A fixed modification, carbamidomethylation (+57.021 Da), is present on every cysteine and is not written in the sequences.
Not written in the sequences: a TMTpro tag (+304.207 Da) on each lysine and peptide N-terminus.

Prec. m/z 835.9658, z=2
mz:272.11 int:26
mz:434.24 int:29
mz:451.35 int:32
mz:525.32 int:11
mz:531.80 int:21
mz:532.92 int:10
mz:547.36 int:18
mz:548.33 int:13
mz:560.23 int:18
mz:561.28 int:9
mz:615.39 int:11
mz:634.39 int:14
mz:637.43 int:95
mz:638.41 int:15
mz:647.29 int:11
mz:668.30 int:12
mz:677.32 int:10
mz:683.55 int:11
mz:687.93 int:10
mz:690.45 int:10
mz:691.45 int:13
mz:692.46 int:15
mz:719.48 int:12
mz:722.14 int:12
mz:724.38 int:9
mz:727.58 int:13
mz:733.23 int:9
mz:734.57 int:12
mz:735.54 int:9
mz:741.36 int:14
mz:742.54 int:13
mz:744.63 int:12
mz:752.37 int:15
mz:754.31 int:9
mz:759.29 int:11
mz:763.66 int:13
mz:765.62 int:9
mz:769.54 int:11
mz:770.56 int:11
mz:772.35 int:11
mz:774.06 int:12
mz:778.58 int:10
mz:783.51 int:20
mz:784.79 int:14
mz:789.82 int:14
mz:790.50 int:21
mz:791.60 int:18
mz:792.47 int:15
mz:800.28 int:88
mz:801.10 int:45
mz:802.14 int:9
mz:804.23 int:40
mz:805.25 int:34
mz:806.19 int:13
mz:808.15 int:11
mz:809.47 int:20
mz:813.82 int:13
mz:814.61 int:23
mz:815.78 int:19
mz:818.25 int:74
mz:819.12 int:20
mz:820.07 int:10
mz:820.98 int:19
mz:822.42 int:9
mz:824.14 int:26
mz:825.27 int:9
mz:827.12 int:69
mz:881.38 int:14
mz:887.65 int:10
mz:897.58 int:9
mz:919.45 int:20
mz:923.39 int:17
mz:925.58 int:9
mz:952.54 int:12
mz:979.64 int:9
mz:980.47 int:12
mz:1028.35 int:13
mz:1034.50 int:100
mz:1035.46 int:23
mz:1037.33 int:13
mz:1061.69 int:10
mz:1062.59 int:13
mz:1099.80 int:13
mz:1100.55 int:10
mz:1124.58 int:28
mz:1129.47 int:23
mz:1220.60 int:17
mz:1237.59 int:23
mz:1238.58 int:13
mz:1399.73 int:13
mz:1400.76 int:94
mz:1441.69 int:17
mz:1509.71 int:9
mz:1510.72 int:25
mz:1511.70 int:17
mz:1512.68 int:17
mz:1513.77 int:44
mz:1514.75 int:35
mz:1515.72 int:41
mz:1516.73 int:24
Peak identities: 451.35 (y1 +K), 637.43 (y2 +W), 752.37 (y3 +D), 881.38 (y4 +E), 980.47 (y5 +V), 1124.58 (y7 +SG), 1237.59 (y8 +I), 434.24 (b1 +E), 547.36 (b2 +I), 634.39 (b3 +S), 691.45 (b4 +G), 790.50 (b5 +V), 919.45 (b6 +E), 1034.50 (b7 +D), 1220.60 (b8 +W), 772.35 (b5-H2O), 827.12 (parent-H2O++), 638.41 (y2 13C), 1035.46 (b7 13C), 1238.58 (y8 13C)
Top candidate: EISGVEDWK (confidence 99%)
Formula: C63[13C]14H121N13[15N]4O23
Error: -0.1 ppm
Matched intensity: 29%
Cleavages seen: 8 of 8
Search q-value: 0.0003
Protein match: M-phase phosphoprotein 9 (MPHOSPH9, Q99550)
Location: 629-637
Protein's organism: Homo sapiens
Neutral mass: 1669.917 Da

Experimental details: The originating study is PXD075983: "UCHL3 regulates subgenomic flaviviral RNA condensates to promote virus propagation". The sample was obtained from Homo sapiens. Biotin-labelled proteins captured on streptavidin magnetic beads, eluted by boiling, digested, TMT labelled, peptides fractionated; LC-MS/MS on Q Exactive Orbitrap. Sample conditions: strain: HEK293; material: streptavidin pulldown of cell lysate; extract: biotinylated proteins (BASU proximity labelling, streptavidin enrichment); mixed conditions: ZIKV sfRNA-BoxB or control RNA motif, Zika virus or mock infection. The proteins had been digested by trypsin. Mass spectrometer: Q Exactive HF. Fragmentation method: CID. Low-resolution MS/MS; allow 0.5 m/z on fragment masses.